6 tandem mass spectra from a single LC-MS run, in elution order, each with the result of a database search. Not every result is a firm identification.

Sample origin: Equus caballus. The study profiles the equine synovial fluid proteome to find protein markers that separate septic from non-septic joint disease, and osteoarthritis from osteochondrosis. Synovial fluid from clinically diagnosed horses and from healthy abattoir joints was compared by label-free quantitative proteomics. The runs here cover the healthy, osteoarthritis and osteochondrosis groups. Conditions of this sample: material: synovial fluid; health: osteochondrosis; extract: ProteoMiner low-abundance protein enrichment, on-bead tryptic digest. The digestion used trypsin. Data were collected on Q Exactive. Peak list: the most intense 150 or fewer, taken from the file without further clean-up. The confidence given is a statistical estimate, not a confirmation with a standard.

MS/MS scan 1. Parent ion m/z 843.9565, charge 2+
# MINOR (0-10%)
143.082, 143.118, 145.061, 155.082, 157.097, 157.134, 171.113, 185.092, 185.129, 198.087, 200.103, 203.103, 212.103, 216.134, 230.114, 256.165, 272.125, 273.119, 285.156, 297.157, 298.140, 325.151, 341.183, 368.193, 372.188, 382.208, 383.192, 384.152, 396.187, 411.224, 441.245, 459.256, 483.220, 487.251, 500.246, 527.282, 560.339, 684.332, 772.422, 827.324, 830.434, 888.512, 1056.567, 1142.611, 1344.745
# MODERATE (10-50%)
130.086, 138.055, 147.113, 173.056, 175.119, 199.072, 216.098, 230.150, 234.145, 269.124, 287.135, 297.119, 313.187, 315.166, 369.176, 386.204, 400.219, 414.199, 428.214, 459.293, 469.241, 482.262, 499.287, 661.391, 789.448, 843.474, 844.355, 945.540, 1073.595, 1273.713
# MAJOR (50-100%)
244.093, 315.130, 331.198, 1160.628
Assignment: VN(deam)GAAISQGVQTTKPSK (good, 95%)
Explained intensity: 62%; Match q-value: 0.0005
Peaks accounted for: y1-NH3 at 130.09, y1 at 147.11, internal-GAA at 200.10, y2-H2O at 216.13, y2 at 234.15, internal-N(deam)GA at 244.09, internal-AAI at 256.17, b3 at 272.13, internal-SQG at 273.12, internal-QGV at 285.16, y3-H2O at 313.19, internal-N(deam)GAA at 315.13, b4-H2O at 325.15, y3 at 331.20, internal-SQGV at 372.19, a5 at 386.20, b5-H2O at 396.19, internal-AISQ at 400.22, b5 at 414.20, internal-QTTK at 459.26, y4 at 459.29, a6 at 499.29, b6 at 527.28, y5 at 560.34, y6 at 661.39, y7-NH3 at 772.42, y7 at 789.45, y8 at 888.51, y9 at 945.54, y10-NH3 at 1056.57, y10 at 1073.60, y11-H2O at 1142.61, y11 at 1160.63, y12 at 1273.71, y13 at 1344.75

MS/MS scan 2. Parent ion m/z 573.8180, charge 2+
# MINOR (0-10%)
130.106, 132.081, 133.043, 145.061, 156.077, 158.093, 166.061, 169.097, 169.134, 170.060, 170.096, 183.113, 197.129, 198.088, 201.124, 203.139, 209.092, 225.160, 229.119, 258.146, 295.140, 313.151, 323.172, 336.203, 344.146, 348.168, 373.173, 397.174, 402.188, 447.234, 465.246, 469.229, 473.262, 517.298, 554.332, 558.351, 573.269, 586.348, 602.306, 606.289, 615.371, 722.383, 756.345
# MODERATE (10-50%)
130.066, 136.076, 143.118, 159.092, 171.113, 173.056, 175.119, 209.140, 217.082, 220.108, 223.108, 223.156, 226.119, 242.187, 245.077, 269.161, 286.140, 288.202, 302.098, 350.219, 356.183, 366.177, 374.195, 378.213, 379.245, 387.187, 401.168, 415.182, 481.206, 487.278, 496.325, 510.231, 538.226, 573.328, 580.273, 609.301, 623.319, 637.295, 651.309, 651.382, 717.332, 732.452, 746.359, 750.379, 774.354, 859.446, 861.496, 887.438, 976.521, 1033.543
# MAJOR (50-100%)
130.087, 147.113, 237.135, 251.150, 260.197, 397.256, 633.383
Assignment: IGDEVHVHLK (firm, 99%)
Explained intensity: 51%; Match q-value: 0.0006
Peaks accounted for: y1-NH3 at 130.09, a2 at 143.12, y1 at 147.11, b2 at 171.11, y2-H2O at 242.19, a3 at 258.15, y2 at 260.20, b3 at 286.14, internal-GDE at 302.10, internal-VHV at 336.20, internal-DEV at 344.15, internal-EVH-H2O at 348.17, internal-VHL at 350.22, internal-EVH at 366.18, internal-HVH at 374.20, y3-H2O at 379.25, a4 at 387.19, b4-H2O at 397.17, y3 at 397.26, internal-GDEV at 401.17, b4 at 415.18, internal-EVHV at 465.25, internal-VHVH at 473.26, internal-DEVH at 481.21, internal-HVHL at 487.28, y4 at 496.33, a6 at 623.32, y5 at 633.38, b6 at 651.31, a7 at 722.38, y6 at 732.45, b7 at 750.38, a8 at 859.45, y7 at 861.50, b8 at 887.44, y8 at 976.52, y9 at 1033.54

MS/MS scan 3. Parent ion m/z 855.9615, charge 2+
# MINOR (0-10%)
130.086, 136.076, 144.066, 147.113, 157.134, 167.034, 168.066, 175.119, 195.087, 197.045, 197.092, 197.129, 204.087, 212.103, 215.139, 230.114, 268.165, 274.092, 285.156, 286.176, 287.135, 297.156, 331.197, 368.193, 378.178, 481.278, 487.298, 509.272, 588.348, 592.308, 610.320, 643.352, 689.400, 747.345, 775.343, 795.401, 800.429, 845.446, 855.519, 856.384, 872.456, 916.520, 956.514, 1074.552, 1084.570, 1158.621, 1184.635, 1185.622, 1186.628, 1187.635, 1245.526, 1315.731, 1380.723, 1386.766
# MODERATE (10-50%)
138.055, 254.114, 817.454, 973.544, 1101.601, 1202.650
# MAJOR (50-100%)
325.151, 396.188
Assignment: VN(-nh3)GAAITQGVQTTRPSK (fair, 75%); or another sequence or form (speculative, 25%)
Peaks accounted for: y1-NH3 at 130.09, y1 at 147.11, b2 at 197.09, internal-IT-H2O at 197.13, internal-TQ-H2O at 212.10, internal-IT at 215.14, internal-TQ at 230.11, b3 at 254.11, internal-AIT-H2O at 268.17, internal-QGV at 285.16, internal-AIT at 286.18, internal-TQG at 287.14, a4 at 297.16, b4 at 325.15, y3 at 331.20, a5 at 368.19, b5-H2O at 378.18, b5 at 396.19, a6 at 481.28, y4 at 487.30, b6 at 509.27, y5 at 588.35, b7-H2O at 592.31, b7 at 610.32, y6 at 689.40, b9 at 795.40, y7-NH3 at 800.43, y7 at 817.45, y8 at 916.52, y9-NH3 at 956.51, y9 at 973.54, y10-NH3 at 1084.57, y10 at 1101.60, y11-H2O at 1184.64, y11-NH3 at 1185.62, y11-NH3 isotope at 1186.63, y11-NH3 2nd isotope at 1187.64, y11 at 1202.65, y12 at 1315.73, b14 at 1380.72, y13 at 1386.77

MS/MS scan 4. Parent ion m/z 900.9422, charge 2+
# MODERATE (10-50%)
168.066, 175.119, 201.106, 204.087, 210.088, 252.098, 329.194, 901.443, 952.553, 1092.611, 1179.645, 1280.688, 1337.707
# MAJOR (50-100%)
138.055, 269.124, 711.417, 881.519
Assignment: NGPMGTSGM(ox)AGLP(ox)GLVGPR (speculative, 25%); or NGPM(ox)GTSGMAGLP(ox)GLVGPR (speculative, 10%); or another sequence or form (fair, 65%)
Peaks accounted for for the leading candidate: y1 at 175.12, b3-NH3 at 252.10, b3 at 269.12, y3 at 329.19, y7 at 711.42, y9 at 881.52, y10 at 952.55, y12-CH4SO at 1092.61, y13-CH4SO at 1179.65, y14-CH4SO at 1280.69

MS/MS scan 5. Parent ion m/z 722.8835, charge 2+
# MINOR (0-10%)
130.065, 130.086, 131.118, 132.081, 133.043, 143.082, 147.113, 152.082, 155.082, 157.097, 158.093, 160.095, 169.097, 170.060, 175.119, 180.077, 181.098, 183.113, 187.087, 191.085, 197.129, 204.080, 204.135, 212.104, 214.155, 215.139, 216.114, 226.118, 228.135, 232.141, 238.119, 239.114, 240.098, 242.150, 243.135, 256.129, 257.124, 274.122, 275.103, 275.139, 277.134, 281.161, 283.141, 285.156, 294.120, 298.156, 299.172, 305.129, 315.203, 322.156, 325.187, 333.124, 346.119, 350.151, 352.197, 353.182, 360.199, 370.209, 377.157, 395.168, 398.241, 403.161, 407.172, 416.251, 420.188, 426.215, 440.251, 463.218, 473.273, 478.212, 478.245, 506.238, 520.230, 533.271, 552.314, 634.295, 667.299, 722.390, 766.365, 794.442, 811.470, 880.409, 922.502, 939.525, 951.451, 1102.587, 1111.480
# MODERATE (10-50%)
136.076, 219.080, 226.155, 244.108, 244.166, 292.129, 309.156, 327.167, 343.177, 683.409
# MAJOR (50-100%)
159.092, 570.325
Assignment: VGWYQQIPGTAPK (firm, 99%)
Explained intensity: 71%; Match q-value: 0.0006
Peaks accounted for: y1-NH3 at 130.09, imm. Y at 136.08, y1 at 147.11, internal-PG at 155.08, b2 at 157.10, imm. W at 159.09, imm. W isotope at 160.10, internal-AP at 169.10, internal-QI-CO at 214.16, internal-GW-CO at 216.11, y2-H2O at 226.16, internal-PGT-H2O at 238.12, internal-QI at 242.15, internal-GW at 244.11, y2 at 244.17, internal-PGT at 256.13, internal-QQ at 257.12, internal-YQ at 292.13, y3 at 315.20, internal-WY-CO at 322.16, internal-PGTA at 327.17, b3 at 343.18, internal-WY at 350.15, internal-QQI at 370.21, y4-H2O at 398.24, internal-GWY at 407.17, y4 at 416.25, internal-YQQ at 420.19, y5 at 473.27, internal-WYQ at 478.21, a4 at 478.25, b4 at 506.24, internal-YQQI at 533.27, y6-H2O at 552.31, y6 at 570.33, b5 at 634.30, y7 at 683.41, y8-NH3 at 794.44, y8 at 811.47, y9-NH3 at 922.50, y9 at 939.53, y10 at 1102.59

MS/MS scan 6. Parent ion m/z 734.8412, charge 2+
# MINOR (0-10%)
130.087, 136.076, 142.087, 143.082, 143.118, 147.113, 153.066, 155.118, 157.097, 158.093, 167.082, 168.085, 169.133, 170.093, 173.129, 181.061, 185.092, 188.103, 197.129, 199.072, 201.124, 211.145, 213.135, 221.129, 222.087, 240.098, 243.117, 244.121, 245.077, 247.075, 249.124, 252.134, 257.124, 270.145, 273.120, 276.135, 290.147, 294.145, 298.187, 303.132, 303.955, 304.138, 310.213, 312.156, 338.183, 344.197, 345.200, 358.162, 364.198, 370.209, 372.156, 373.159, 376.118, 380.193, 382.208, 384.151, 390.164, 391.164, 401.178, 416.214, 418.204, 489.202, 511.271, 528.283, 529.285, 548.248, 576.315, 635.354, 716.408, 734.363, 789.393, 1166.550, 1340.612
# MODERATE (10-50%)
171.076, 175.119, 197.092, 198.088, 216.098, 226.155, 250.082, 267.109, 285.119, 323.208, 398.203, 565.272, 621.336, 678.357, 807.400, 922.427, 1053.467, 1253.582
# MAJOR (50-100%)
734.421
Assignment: (cam)-ASSIMDELFQDR (good, 90%)
Explained intensity: 43%; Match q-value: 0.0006
Peaks accounted for: y1-NH3 at 158.09, internal-SI-CO at 173.13, y1 at 175.12, a2 at 188.10, b2-H2O at 198.09, internal-SI at 201.12, b2 at 216.10, internal-DE at 245.08, internal-MD at 247.08, y2-NH3 at 273.12, internal-FQ at 276.14, b3-H2O at 285.12, y2 at 290.15, b3 at 303.13, b3 isotope at 304.14, internal-DEL at 358.16, internal-MDE at 376.12, internal-FQD at 391.16, b4-H2O at 398.20, y3-NH3 at 401.18, b4 at 416.21, y3 at 418.20, internal-IMDE at 489.20, y4-NH3 at 548.25, y4 at 565.27, y5 at 678.36, y6-H2O at 789.39, y6 at 807.40, y7 at 922.43, y8 at 1053.47, y9 at 1166.55, y10 at 1253.58, y11 at 1340.61